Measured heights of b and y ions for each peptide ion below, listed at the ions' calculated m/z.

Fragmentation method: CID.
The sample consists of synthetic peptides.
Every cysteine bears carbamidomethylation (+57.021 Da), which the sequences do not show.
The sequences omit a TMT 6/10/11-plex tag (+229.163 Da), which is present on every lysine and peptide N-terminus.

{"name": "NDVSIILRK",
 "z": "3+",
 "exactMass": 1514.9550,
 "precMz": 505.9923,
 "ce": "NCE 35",
 "mz": [984.593, 871.629, 758.545, 645.461, 586.882, 570.851, 558.308, 529.368, 479.834, 459.240, 436.318, 379.776, 376.276, 344.213, 323.234, 188.642],
 "intensity": [1, 7, 17, 12, 7, 11, 4, 100, 3, 43, 3, 2, 18, 2, 2, 1],
 "label": ["b7+", "y5+", "y4+", "y3+", "y8++", "b8++", "b3+", "y7++", "y6++", "b2+", "y5++", "y4++", "y1+", "b1+", "y3++", "y1++"]}

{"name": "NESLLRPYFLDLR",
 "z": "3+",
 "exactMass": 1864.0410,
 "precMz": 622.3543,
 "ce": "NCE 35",
 "mz": [923.499, 789.430, 696.904, 473.256, 471.782, 288.203],
 "intensity": [1, 100, 1, 1, 2, 20],
 "label": ["y7+", "b11++", "y11++", "b2+", "b6++", "y2+"]}

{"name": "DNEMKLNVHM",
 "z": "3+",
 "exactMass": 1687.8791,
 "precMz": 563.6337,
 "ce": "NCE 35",
 "mz": [770.421, 701.892, 672.852, 652.358, 595.336, 588.283, 551.309, 538.794, 500.229, 386.186, 345.197, 287.117],
 "intensity": [2, 100, 1, 55, 6, 3, 3, 9, 1, 1, 2, 8],
 "label": ["b9++", "b8++", "y9++", "b7++", "b6++", "b3+", "y7++", "b5++", "y4+", "y3+", "b1+", "y2+"]}

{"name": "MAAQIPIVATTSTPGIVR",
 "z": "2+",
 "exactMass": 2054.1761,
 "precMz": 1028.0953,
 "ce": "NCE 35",
 "mz": [1881.072, 1694.980, 1623.943, 1552.906, 1514.845, 1424.847, 1311.763, 1225.718, 1214.710, 1124.670, 1101.626, 1053.633, 1002.558, 954.564, 931.521, 841.480, 830.473, 744.428, 729.425, 642.393, 631.344, 541.346, 503.285, 432.248, 361.211],
 "intensity": [1, 4, 5, 5, 1, 12, 100, 1, 2, 3, 6, 5, 11, 6, 6, 1, 4, 52, 3, 1, 59, 4, 14, 10, 7],
 "label": ["b17+", "y17+", "y16+", "y15+", "b13+", "y14+", "y13+", "b10+", "y12+", "b9+", "y11+", "b8+", "y10+", "b7+", "y9+", "b6+", "y8+", "b5+", "y7+", "y6+", "b4+", "y5+", "b3+", "b2+", "b1+"]}

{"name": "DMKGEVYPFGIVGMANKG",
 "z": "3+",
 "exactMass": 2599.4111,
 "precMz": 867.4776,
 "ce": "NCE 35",
 "mz": [1695.918, 1582.834, 1581.866, 1525.812, 1482.798, 1319.734, 1281.691, 1263.197, 1222.682, 1128.618, 1118.628, 1084.568, 1075.613, 1027.546, 1019.560, 1018.592, 992.028, 926.508, 905.508, 897.997, 890.517, 884.469, 855.958, 848.463, 833.496, 806.439, 791.921, 763.410, 749.418, 741.902, 689.876, 660.371, 641.349, 618.377, 559.818, 547.340, 510.283, 445.762, 433.297, 417.251, 345.197],
 "intensity": [2, 2, 1, 1, 4, 28, 31, 1, 20, 8, 15, 4, 16, 21, 9, 10, 23, 45, 53, 76, 1, 2, 2, 93, 4, 86, 100, 26, 26, 8, 10, 13, 89, 26, 32, 21, 29, 2, 4, 1, 5],
 "label": ["b11+", "b10+", "y13+", "b9+", "y12+", "y11+", "b7+", "b17++", "y10+", "y17++", "b6+", "b16++", "y9+", "b15++", "b5+", "y8+", "b14++", "b13++", "y7+", "b12++", "b4+", "y15++", "y14++", "b11++", "b3+", "y6+", "b10++", "b9++", "y5+", "y12++", "b8++", "y11++", "b7++", "y4+", "b6++", "y3+", "b5++", "b4++", "y2+", "b3++", "b1+"]}

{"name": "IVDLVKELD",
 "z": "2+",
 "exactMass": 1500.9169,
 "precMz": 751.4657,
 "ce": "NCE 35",
 "mz": [1159.677, 1126.760, 1060.609, 945.582, 832.498, 769.502, 733.429, 684.947, 670.434, 628.405, 563.884, 557.350, 473.295, 442.323, 343.254],
 "intensity": [33, 1, 22, 70, 15, 15, 20, 75, 30, 100, 22, 78, 1, 12, 21],
 "label": ["y8+", "b6+", "y7+", "y6+", "y5+", "b5+", "y4+", "b8++", "b4+", "b7++", "b6++", "b3+", "y6++", "b2+", "b1+"]}

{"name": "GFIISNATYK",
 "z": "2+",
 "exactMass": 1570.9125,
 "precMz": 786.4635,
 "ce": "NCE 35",
 "mz": [1285.735, 1196.651, 1138.667, 1033.588, 1025.583, 932.540, 912.499, 861.503, 825.467, 747.460, 711.424, 660.428, 640.387, 547.344, 539.339, 434.260, 376.276, 287.192],
 "intensity": [8, 9, 25, 18, 71, 27, 100, 23, 26, 20, 27, 63, 34, 80, 32, 57, 30, 14],
 "label": ["y9+", "b9+", "y8+", "b8+", "y7+", "b7+", "y6+", "b6+", "y5+", "b5+", "y4+", "b4+", "y3+", "b3+", "y2+", "b2+", "y1+", "b1+"]}